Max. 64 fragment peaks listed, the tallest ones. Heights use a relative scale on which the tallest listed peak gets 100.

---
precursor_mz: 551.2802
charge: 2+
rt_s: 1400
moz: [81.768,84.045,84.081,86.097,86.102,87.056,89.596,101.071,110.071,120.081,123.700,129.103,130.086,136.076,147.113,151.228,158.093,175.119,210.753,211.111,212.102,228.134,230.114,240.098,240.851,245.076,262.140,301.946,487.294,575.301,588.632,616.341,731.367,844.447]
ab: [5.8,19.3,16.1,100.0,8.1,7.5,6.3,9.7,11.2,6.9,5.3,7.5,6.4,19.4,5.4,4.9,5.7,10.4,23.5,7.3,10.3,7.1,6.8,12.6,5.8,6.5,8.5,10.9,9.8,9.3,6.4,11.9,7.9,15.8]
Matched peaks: y1 +R = 175.119, y4 +ALQ = 487.294, y5 +E = 616.341, y6 +D = 731.367, y7 +L = 844.447, y1-NH3 = 158.093, b2-H2O = 240.098, a1 = 101.071, a2 = 230.114, int. DE = 245.076, immonium E-H2O = 84.045, immonium L/I = 86.097
Proposed peptides:
1. QELDEALQR (favoured)
2. QEIDEALQR (outside chance)
The I/L forms fit the peaks equally well.

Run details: Organisms in this study: Hordeum vulgare and Rhizopus arrhizus. Sample conditions: treatment: solid-state fermentation with Rhizopus oryzae. Protein cleavage by trypsin. Instrument used: Q Exactive HF. Fragmentation used: HCD.